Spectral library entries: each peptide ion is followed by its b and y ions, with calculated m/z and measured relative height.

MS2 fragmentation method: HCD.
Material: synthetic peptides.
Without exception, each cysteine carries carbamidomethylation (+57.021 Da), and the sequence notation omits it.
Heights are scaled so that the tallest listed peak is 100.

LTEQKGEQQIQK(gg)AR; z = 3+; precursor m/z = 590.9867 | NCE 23
1155.600 (3.0)[b10] 1042.516 (11.0)[b9] 914.458 (7.0)[b8] 857.495 (7.0)[y6] 829.434 (50.0)[y13++]
798.921 (4.0)[b13++] 786.399 (6.0)[b7] 778.911 (100.0)[y12++] 763.402 (7.0)[b12++] 729.437 (27.0)[y5]
714.389 (20.0)[y11++] 650.360 (13.0)[y10++] 642.333 (9.0)[b11++] 616.353 (80.0)[y4] 600.335 (3.0)[b5]
586.313 (9.0)[y9++] 578.304 (29.0)[b10++] 521.762 (55.0)[b9++] 493.281 (6.0)[y7++] 488.294 (22.0)[y3]
472.240 (5.0)[b4] 457.733 (8.0)[b8++] 429.251 (5.0)[y6++] 365.222 (10.0)[y5++] 344.182 (3.0)[b3]
308.680 (6.0)[y4++] 246.156 (10.0)[y2] 215.139 (35.0)[b2] 175.119 (5.0)[y1]

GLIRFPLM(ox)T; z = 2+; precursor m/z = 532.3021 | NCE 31
944.539 (7.8)[b8] 893.491 (20.8)[y7] 797.503 (100.0)[b7] 780.407 (13.0)[y6] 684.419 (10.4)[b6]
624.306 (5.2)[y5] 587.366 (28.6)[b5] 477.238 (9.1)[y4] 472.773 (5.2)[b8++] 440.298 (19.5)[b4]
342.713 (20.8)[b6++] 267.101 (28.6)[y2] 171.113 (11.7)[b2] 120.066 (11.7)[y1]

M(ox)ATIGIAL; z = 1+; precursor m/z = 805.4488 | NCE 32
674.354 (9.3)[b7] 603.317 (17.4)[b6] 490.233 (59.3)[b5] 486.329 (8.1)[y5] 433.212 (17.4)[b4]
373.245 (3.5)[y4] 320.127 (64.0)[b3] 219.080 (100.0)[b2] 203.139 (12.8)[y2]

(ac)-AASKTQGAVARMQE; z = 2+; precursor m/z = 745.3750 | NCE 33
1305.658 (7.0)[y12] 1218.626 (13.0)[y11] 1090.531 (100.0)[y10] 989.483 (54.0)[y9] 861.425 (72.0)[y8]
804.403 (15.0)[y7] 733.366 (19.0)[y6] 688.851 (14.0)[y13++] 671.848 (6.0)[b13++] 653.333 (12.0)[y12++]
634.298 (23.0)[y5] 629.325 (5.0)[b6] 609.817 (17.0)[y11++] 563.261 (9.0)[y4] 542.299 (6.0)[b11++]
501.267 (14.0)[b5] 407.159 (2.0)[y3] 400.219 (7.0)[b4] 276.119 (2.0)[y2] 272.124 (17.0)[b3]
185.092 (30.0)[b2] 148.060 (2.0)[y1]

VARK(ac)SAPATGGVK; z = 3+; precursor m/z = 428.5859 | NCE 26
823.478 (1.0)[b8] 700.399 (3.0)[y8] 655.389 (46.0)[b6] 629.362 (100.0)[y7] 592.841 (19.0)[y12++]
584.352 (12.0)[b5] 557.322 (12.0)[y11++] 532.309 (22.0)[y6] 497.319 (3.0)[b4] 461.272 (20.0)[y5]
412.243 (1.0)[b8++] 376.724 (3.0)[b7++] 360.224 (6.0)[y4] 350.703 (1.0)[y8++] 328.198 (10.0)[b6++]
327.214 (1.0)[b3] 315.184 (74.0)[y7++] 303.203 (2.0)[y3] 292.679 (7.0)[b5++] 249.163 (2.0)[b4++]
231.140 (1.0)[y5++] 171.113 (2.0)[b2] 147.113 (4.0)[y1]

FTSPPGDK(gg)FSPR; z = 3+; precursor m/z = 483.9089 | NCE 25
1114.564 (1.0)[y9] 1017.511 (25.0)[y8] 920.458 (4.0)[y7] 863.437 (1.0)[y6] 748.410 (2.0)[y5]
651.826 (5.0)[y11++] 601.302 (59.0)[y10++] 557.786 (100.0)[y9++] 509.259 (30.0)[y8++] 506.272 (15.0)[y4]
460.733 (1.0)[y7++] 432.222 (2.0)[y6++] 374.709 (5.0)[y5++] 359.204 (11.0)[y3] 272.172 (5.0)[y2]
249.123 (18.0)[b2] 175.119 (1.0)[y1]

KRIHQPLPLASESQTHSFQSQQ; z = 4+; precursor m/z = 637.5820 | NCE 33
1093.577 (4.0)[b19++] 1029.548 (5.0)[b18++] 873.542 (28.0)[b7] 843.968 (4.0)[b15++] 760.458 (3.0)[b6]
729.415 (8.0)[b13++] 686.701 (4.0)[b18+++] 685.899 (9.0)[b12++] 663.405 (26.0)[b5] 637.678 (12.0)[b17+++]
637.294 (17.0)[y5] 621.378 (10.0)[b11++] 608.667 (2.0)[b16+++] 577.861 (22.0)[b10++] 542.343 (18.0)[b9++]
535.346 (9.0)[b4] 485.801 (13.0)[b8++] 437.275 (100.0)[b7++] 380.732 (29.0)[b6++] 362.167 (3.0)[y3]
332.206 (27.0)[b5++] 275.135 (3.0)[y2] 268.177 (2.0)[b4++] 147.076 (77.0)[y1]

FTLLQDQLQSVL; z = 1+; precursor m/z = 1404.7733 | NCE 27
1273.679 (17.0)[b11] 1174.610 (35.0)[b10] 1087.578 (57.0)[b9] 959.520 (100.0)[b8] 930.489 (9.0)[y8]
846.436 (78.0)[b7] 718.377 (51.0)[b6] 687.404 (9.0)[y6] 603.350 (31.0)[b5] 475.292 (27.0)[b4]
446.261 (5.0)[y4] 362.207 (22.0)[b3]

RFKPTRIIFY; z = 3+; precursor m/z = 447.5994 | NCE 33
909.519 (9.0)[y7] 812.466 (6.0)[y6] 711.419 (4.0)[y5] 580.359 (59.0)[b9++] 506.824 (100.0)[b8++]
450.282 (50.0)[b7++] 432.272 (14.0)[b3] 393.740 (77.0)[b6++] 329.150 (15.0)[y2] 304.177 (10.0)[b2]
265.166 (3.0)[b4++] 182.081 (85.0)[y1]

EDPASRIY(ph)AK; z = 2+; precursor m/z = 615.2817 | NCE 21
1083.451 (3.0)[b9] 1012.414 (1.0)[b8] 985.487 (2.0)[y8] 550.760 (8.0)[y9++] 493.247 (100.0)[y8++]
461.180 (2.0)[y3] 147.113 (3.0)[y1]

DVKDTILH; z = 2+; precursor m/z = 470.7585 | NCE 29
785.440 (3.0)[b7] 726.414 (35.0)[y6] 672.356 (8.0)[b6] 598.320 (39.0)[y5] 559.272 (3.0)[b5]
483.293 (9.0)[y4] 413.245 (41.0)[y7++] 382.245 (2.0)[y3] 363.711 (51.0)[y6++] 343.198 (2.0)[b3]
269.161 (21.0)[y2] 215.103 (8.0)[b2] 156.077 (100.0)[y1]

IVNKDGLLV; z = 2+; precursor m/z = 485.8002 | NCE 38
857.509 (14.0)[y8] 853.514 (3.0)[b8] 758.441 (40.0)[y7] 740.430 (65.0)[b7] 644.398 (20.0)[y6]
627.346 (64.0)[b6] 570.325 (17.0)[b5] 455.298 (11.0)[b4] 327.203 (17.0)[b3] 231.170 (54.0)[y2]
213.160 (67.0)[b2] 118.086 (100.0)[y1]

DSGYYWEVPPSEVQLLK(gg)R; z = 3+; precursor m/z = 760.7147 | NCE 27
1280.732 (13.0)[y10] 1183.679 (5.0)[y9] 1086.627 (1.0)[y8] 1000.405 (4.0)[b8] 929.497 (1.0)[y14++]
901.336 (3.0)[b7] 870.552 (2.0)[y6] 847.965 (5.0)[y13++] 772.294 (3.0)[b6] 771.484 (6.0)[y5]
754.925 (1.0)[y12++] 690.404 (7.0)[y11++] 643.425 (5.0)[y4] 640.870 (100.0)[y10++] 592.343 (4.0)[y9++]
586.214 (5.0)[b5] 530.341 (4.0)[y3] 423.151 (7.0)[b4] 417.257 (2.0)[y2] 260.088 (3.0)[b3]
203.066 (1.0)[b2] 175.119 (2.0)[y1]